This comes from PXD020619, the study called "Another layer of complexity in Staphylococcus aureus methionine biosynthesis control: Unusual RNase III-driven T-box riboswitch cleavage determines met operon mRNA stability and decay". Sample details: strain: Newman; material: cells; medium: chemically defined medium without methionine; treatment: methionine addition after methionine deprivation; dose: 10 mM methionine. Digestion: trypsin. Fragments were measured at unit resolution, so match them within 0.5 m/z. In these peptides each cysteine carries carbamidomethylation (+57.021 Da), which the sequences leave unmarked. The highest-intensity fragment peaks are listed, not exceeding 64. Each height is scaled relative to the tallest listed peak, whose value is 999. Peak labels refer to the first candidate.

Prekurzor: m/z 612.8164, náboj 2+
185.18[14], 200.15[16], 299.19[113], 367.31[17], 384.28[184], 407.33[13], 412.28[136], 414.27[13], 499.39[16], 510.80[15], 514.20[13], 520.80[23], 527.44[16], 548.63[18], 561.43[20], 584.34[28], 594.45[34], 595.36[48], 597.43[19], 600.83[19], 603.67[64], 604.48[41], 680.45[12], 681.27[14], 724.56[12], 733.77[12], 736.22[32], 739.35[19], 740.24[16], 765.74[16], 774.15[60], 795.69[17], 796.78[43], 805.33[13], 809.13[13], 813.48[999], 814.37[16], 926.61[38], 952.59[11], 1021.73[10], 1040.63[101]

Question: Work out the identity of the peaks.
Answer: 813.48 y7, 926.61 y8, 1040.63 y9, 520.80 y9 2+, 299.19 b3, 412.28 b4, 584.34 y5-NH3, 384.28 a4, 814.37 y7 iso1

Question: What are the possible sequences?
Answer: LANIPDSYFGK 99%